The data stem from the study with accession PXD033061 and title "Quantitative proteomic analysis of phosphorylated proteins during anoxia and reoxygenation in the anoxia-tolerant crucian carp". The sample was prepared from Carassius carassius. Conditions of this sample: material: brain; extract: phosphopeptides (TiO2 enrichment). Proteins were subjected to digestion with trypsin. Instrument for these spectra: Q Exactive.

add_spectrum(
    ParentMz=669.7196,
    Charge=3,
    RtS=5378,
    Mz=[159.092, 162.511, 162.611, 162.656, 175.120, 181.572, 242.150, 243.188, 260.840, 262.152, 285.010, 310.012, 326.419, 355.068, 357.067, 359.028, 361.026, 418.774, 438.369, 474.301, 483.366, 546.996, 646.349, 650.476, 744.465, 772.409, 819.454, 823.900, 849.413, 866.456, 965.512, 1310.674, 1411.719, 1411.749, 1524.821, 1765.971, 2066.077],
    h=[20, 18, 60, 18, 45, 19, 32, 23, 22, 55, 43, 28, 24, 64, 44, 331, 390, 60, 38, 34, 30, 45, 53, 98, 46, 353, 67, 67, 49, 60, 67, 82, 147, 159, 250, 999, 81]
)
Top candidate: LKGAILTTMLVTRNFSGGK (prob. 90%)
Molecular formula: C89H155N25O25S; Calculated monoisotopic mass: 2006.1347 Da; Matched intensity: 44%; Bond coverage: 7 of 18; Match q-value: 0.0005; Protein: calcium/calmodulin-dependent protein kinase (LOC113063851, A0A6P6M021); Residues the ladder does not order: L1-K2, G3-A4, T8-L10, T12-K19
Annotation:
* 242.150 = GAI internal
* 819.454 = y15^2
* 849.413 = y8-NH3
* 866.456 = y8
* 965.512 = y9
* 1310.674 = y12
* 1411.749 = y13
* 1524.821 = y14
* 1765.971 = y17